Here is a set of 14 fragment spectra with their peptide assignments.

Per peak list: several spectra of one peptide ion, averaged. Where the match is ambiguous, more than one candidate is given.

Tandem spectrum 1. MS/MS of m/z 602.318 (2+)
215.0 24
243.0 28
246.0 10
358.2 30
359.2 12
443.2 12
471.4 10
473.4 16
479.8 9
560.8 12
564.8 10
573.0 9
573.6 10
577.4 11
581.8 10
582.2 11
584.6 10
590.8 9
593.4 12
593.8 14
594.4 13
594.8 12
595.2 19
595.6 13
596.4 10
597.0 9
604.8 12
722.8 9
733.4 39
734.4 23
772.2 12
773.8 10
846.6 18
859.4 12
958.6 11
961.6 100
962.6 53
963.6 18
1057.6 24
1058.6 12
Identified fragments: 243.0 [b2]; 358.2 [b3]; 443.2 [a4]; 471.4 [b4]; 473.4 [y4]; 582.2 [b5-18]; 593.4 [p-18^2]; 733.4 [y6]; 734.4 [y6 M+1]; 846.6 [y7]; 859.4 [b7]; 958.6 [b8]; 961.6 [y8]; 962.6 [y8 M+1]; 1057.6 [b9]; 1058.6 [b9 M+1]
Assignment: IEDLEMQVVK - high

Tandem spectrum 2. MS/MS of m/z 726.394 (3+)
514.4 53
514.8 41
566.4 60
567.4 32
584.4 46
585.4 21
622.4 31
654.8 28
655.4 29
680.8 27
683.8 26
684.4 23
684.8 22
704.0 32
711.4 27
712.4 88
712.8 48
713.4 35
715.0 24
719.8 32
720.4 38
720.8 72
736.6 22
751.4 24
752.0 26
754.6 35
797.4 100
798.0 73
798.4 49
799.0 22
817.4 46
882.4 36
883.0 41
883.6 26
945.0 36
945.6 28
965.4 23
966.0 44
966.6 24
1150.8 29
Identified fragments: 584.4 [b7]; 585.4 [b7 M+1]; 683.8 [y13^2]; 712.4 [y14^2]; 720.8 [p-18^3]; 736.6 [b9-18]; 754.6 [b9]; 797.4 [y16^2]; 817.4 [y7]; 945.0 [b21^2]; 1150.8 [b14]
Assignment: GLSGVGLGLGPGGQPIDATQLNR - fairly high

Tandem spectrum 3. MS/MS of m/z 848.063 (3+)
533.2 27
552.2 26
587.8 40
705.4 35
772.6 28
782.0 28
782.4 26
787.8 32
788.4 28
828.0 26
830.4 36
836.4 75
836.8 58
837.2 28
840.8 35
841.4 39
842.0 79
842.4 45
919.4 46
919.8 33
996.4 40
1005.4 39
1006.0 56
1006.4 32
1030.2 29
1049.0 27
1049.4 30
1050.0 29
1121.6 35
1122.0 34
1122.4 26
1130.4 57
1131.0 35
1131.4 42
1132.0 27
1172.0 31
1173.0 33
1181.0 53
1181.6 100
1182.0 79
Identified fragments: 533.2 [y4]; 552.2 [b11^2]; 587.8 [b12^2]; 705.4 [y6]; 842.4 [p-18^3]; 919.4 [b18^2]; 1005.4 [b20^2]; 1049.4 [b21^2]; 1130.4 [b22^2]; 1181.0 [b23^2]
Assignment: GEYKPSGQAGQASTQSLFTASYTY - fairly high

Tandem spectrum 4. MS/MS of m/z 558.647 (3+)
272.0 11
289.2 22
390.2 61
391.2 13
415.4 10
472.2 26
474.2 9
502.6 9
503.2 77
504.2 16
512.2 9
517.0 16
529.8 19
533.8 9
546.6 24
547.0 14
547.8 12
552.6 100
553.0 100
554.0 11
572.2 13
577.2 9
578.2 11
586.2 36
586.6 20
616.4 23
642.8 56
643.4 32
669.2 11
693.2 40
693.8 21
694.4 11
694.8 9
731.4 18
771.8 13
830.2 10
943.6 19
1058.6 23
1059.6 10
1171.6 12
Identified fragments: 289.2 [y2]; 390.2 [y3]; 391.2 [y3 M+1]; 472.2 [b9^2]; 503.2 [y4]; 504.2 [y4 M+1]; 529.8 [b10^2]; 553.0 [p-18^3]; 572.2 [y10^2]; 586.2 [b11^2]; 616.4 [y5]; 642.8 [b12^2]; 693.2 [b13^2]; 731.4 [y6]; 943.6 [b9]; 1058.6 [b10]; 1059.6 [b10 M+1]; 1171.6 [b11]
Assignment: IGTVC[Carbamidomethyl]SVLIDILTNR - high

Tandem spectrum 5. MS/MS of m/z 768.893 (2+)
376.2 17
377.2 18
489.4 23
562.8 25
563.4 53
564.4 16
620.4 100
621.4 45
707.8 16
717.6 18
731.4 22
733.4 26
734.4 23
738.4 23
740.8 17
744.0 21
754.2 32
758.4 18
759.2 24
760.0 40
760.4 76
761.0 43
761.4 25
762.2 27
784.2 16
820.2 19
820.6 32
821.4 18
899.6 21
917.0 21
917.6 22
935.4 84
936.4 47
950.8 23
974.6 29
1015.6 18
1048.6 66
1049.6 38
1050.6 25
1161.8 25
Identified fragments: 376.2 [b3]; 377.2 [y3]; 489.4 [b4]; 563.4 [y5]; 564.4 [y5 M+1]; 620.4 [y6]; 621.4 [y6 M+1]; 717.6 [b6]; 733.4 [y7]; 760.0 [p-18^2]; 820.6 [y8]; 821.4 [y8 M+1]; 899.6 [b8-18]; 917.6 [b8]; 935.4 [y9]; 936.4 [y9 M+1]; 974.6 [b9]; 1048.6 [y10]; 1049.6 [y10 M+1]; 1161.8 [y11]
Assignment: FDLILDSIGGETEK - high

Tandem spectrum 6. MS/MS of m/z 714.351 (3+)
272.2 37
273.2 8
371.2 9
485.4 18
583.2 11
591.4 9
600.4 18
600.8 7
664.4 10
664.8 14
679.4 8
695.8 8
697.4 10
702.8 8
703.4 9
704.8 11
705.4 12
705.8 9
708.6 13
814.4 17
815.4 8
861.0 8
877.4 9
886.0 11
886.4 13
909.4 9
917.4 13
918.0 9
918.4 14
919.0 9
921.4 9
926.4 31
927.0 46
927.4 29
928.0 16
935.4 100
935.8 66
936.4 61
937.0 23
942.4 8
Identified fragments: 272.2 [y2]; 371.2 [y3]; 485.4 [y4]; 591.4 [b12-18^2]; 600.4 [y5]; 664.8 [b13^2]; 679.4 [y13^2]; 697.4 [y6-18]; 708.6 [p-18^3]; 814.4 [y7]; 815.4 [y7 M+1]; 886.4 [b17^2]; 926.4 [b18-18^2]; 935.4 [b18^2]; 942.4 [y8]
Assignment: NLHQSGFSLSGAQVDDNVPR - fairly high

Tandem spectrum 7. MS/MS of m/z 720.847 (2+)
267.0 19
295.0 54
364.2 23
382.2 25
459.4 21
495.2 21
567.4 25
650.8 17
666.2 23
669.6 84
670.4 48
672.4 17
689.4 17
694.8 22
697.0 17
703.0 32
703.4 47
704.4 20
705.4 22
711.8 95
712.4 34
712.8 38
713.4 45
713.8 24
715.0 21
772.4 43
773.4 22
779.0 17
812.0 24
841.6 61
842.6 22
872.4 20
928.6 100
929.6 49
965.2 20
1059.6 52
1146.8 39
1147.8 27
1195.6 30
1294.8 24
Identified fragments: 364.2 [b3-18]; 382.2 [b3]; 459.4 [y4]; 495.2 [b4-18]; 669.6 [y6]; 670.4 [y6 M+1]; 711.8 [p-18^2]; 772.4 [b7]; 773.4 [b7 M+1]; 841.6 [y8]; 842.6 [y8 M+1]; 928.6 [y9]; 929.6 [y9 M+1]; 1059.6 [y10]; 1146.8 [y11]; 1147.8 [y11 M+1]; 1195.6 [b11]; 1294.8 [b12]
Assignment: M[Oxidation]FSMSGDPINVVK - high

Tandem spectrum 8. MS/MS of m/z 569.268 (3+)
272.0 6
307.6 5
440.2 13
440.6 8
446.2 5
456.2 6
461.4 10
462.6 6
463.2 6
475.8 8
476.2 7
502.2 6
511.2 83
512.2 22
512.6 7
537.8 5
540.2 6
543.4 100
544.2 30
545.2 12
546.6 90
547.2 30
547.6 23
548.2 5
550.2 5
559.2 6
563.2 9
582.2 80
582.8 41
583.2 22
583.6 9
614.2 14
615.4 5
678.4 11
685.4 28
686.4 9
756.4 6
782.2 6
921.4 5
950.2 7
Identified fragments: 440.2 [b8^2]; 446.2 [y4]; 475.8 [b9^2]; 502.2 [b10-18^2]; 511.2 [b10^2]; 537.8 [b11-18^2]; 543.4 [y5]; 546.6 [b11^2]; 563.2 [p-18^3]; 582.2 [b12^2]; 614.2 [y6]; 685.4 [y7]; 686.4 [y7 M+1]; 756.4 [y8]; 782.2 [b7]; 950.2 [b9]
Assignment: M[Oxidation]M[Oxidation]VGDTDPAAAAPGTIR - fairly high

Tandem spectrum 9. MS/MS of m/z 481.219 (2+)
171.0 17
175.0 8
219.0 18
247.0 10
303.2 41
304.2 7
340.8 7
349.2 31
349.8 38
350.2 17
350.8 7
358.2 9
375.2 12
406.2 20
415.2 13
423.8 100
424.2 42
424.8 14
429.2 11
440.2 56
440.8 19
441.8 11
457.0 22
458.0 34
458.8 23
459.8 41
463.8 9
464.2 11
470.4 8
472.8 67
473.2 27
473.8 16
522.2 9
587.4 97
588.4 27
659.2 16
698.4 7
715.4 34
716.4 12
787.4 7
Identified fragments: 175.0 [y1]; 219.0 [a2]; 247.0 [b2]; 303.2 [y2]; 358.2 [b3-17 or y5^2]; 375.2 [b3]; 423.8 [y6^2]; 440.2 [y3]; 522.2 [b4]; 587.4 [y4]; 588.4 [y4 M+1]; 659.2 [b5]; 698.4 [y5-17]; 715.4 [y5]; 716.4 [y5 M+1]; 787.4 [b6]
Assignment: DMQFHQR - high

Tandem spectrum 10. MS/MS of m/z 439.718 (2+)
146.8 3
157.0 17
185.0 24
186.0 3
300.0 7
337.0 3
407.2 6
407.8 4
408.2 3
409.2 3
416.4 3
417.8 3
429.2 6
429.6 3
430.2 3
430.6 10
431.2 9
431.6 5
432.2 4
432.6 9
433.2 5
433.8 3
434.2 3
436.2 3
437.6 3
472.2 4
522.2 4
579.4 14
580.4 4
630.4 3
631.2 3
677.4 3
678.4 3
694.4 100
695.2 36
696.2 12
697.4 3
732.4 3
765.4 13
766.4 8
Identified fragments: 157.0 [a2]; 185.0 [b2]; 407.2 [y3]; 430.6 [p-18^2]; 472.2 [b5]; 522.2 [y4]; 579.4 [y5]; 580.4 [y5 M+1]; 694.4 [y6]; 732.4 [b7]; 765.4 [y7]; 766.4 [y7 M+1]
Assignment: LADGDLM[Oxidation]K - high

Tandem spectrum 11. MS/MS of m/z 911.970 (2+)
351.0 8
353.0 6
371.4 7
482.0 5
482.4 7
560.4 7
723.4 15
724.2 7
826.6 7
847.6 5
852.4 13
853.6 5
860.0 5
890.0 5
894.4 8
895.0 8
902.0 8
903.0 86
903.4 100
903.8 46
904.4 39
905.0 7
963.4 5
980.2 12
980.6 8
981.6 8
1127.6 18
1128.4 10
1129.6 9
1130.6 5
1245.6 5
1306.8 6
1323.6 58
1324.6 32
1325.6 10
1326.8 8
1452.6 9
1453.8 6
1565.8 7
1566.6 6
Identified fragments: 371.4 [b3]; 482.4 [b4-18]; 560.4 [y5]; 723.4 [y6]; 826.6 [b7-17]; 847.6 [y14^2]; 852.4 [y7]; 853.6 [y7 M+1]; 903.0 [p-18^2]; 963.4 [y8-17]; 980.2 [y8]; 1127.6 [y9]; 1128.4 [y9 M+1]; 1245.6 [b10-18]; 1306.8 [y11-17]; 1323.6 [y11]; 1324.6 [y11 M+1]; 1452.6 [y12]; 1565.8 [y13]
Assignment: EKLEPVFQEYSALNR - high

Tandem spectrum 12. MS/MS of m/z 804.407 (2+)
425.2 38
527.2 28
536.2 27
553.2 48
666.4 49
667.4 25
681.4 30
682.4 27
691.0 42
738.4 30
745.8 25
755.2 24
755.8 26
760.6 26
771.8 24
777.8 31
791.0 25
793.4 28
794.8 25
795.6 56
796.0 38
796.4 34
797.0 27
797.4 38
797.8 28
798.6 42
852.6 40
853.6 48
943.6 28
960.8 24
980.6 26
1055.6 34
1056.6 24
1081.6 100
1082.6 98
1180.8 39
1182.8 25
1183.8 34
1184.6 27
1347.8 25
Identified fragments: 425.2 [y3]; 527.2 [b5]; 536.2 [y4-17]; 553.2 [y4]; 666.4 [y5]; 667.4 [y5 M+1]; 738.4 [b7-18]; 795.6 [p-18^2]; 852.6 [y6]; 980.6 [y7]; 1055.6 [b9]; 1056.6 [b9 M+1]; 1081.6 [y8]; 1180.8 [y9]; 1183.8 [b10]
Assignment: LDQAVTQWLQYDK - high

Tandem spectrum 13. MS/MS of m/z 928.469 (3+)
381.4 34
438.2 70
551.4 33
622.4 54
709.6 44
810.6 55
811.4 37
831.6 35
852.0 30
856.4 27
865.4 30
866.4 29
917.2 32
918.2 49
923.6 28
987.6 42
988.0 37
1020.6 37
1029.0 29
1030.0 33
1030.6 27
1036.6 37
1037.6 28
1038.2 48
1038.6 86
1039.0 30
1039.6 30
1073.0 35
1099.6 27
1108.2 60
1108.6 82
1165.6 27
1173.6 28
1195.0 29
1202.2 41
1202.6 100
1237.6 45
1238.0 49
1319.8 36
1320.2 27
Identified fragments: 381.4 [y3]; 438.2 [y4]; 551.4 [y5]; 622.4 [y6]; 709.6 [y7]; 810.6 [y8]; 811.4 [y8 M+1]; 923.6 [y9]; 987.6 [b19^2]; 1036.6 [y10]; 1108.2 [b22-18^2]; 1173.6 [b23^2]; 1202.2 [b24^2]; 1238.0 [b25^2]
Assignment: ISM[Oxidation]FTNPEQGGPANTSVLLTSAIGAYK - fairly high

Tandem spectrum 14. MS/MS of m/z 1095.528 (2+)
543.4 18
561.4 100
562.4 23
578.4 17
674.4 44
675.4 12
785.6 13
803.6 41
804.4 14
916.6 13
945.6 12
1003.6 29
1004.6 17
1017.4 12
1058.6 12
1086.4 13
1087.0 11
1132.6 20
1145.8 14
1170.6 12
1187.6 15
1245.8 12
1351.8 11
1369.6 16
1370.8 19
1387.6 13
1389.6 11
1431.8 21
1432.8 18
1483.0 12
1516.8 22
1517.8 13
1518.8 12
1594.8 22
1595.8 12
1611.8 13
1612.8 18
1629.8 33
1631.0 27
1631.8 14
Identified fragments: 543.4 [y5-18]; 561.4 [y5]; 562.4 [y5 M+1]; 578.4 [b5-18]; 674.4 [y6]; 675.4 [y6 M+1]; 803.6 [y7]; 804.4 [y7 M+1]; 916.6 [y8]; 945.6 [b8]; 1003.6 [y9]; 1004.6 [y9 M+1]; 1058.6 [b9]; 1086.4 [p-18^2]; 1132.6 [y10]; 1187.6 [b10]; 1245.8 [y11]; 1369.6 [b12-18]; 1387.6 [b12]; 1431.8 [y13]; 1432.8 [y13 M+1]; 1516.8 [b13]; 1517.8 [b13 M+1]; 1594.8 [y14]; 1595.8 [y14 M+1]; 1611.8 [b14-18]; 1629.8 [b14]; 1631.0 [b14 M+1]
Assignment: EYFGVYGEIESIELPTDTK - high

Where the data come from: Sample origin: Danio rerio. Precursors were fragmented using CID. Fragment m/z values are accurate only to about 0.5.